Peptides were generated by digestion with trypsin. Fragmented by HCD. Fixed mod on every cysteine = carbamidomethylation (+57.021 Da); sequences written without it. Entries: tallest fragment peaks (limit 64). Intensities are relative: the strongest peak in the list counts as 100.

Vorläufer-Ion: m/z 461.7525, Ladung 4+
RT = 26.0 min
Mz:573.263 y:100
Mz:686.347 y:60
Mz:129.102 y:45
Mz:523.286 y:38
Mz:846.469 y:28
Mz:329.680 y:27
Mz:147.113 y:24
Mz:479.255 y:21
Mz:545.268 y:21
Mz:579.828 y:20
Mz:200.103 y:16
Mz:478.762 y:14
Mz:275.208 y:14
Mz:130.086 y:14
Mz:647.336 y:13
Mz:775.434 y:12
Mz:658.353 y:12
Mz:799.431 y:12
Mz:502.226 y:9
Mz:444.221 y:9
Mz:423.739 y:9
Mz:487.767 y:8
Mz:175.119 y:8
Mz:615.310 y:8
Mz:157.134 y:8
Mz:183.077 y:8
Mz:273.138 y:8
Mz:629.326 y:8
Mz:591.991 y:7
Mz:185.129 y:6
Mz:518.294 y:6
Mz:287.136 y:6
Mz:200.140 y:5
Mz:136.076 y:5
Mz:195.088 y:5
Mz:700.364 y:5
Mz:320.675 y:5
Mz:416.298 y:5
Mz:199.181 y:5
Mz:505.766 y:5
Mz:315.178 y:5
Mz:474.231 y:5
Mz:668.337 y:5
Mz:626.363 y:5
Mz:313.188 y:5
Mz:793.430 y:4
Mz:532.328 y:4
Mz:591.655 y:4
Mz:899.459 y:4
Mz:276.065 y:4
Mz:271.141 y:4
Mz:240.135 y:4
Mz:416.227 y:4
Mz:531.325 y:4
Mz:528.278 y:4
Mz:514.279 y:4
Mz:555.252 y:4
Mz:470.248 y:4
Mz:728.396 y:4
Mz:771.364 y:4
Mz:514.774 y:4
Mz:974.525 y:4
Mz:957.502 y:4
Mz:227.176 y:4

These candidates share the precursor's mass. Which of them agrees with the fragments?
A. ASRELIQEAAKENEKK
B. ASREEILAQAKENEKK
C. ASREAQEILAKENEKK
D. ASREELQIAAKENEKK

Answer: B
Ion matches (b and y): 10 for A, 18 for B, 10 for C and 14 for D.

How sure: 99%
Fragment annotation: 147.113 y1, 275.208 y2, 518.294 y4, 647.336 y5, 775.434 y6, 846.469 y7, 423.739 y7^2+, 974.525 y8, 487.767 y8^2+, 523.286 y9^2+, 579.828 y10^2+, 591.655 y15^3+, 315.178 b3, 444.221 b4, 573.263 b5, 287.136 b5^2+, 686.347 b6, 799.431 b7, 129.102 y1-H2O, 130.086 y1-NH3, 629.326 y5-H2O, 957.502 y8-NH3, 478.762 y8-H2O^2+, 479.255 y8-NH3^2+, 514.279 y9-H2O^2+, 514.774 y9-NH3^2+, 555.252 b5-H2O, 668.337 b6-H2O, 416.227 a4, 545.268 a5, 658.353 a6, 157.134 internal LA-CO, 185.129 internal LA, 199.181 internal IL-CO, 200.103 internal AQ, 200.140 internal AK, 227.176 internal IL, 271.141 internal AQA, 313.188 internal LAQ, 502.226 internal SREE, 528.278 internal REEI, 591.991 y15^3+ iso1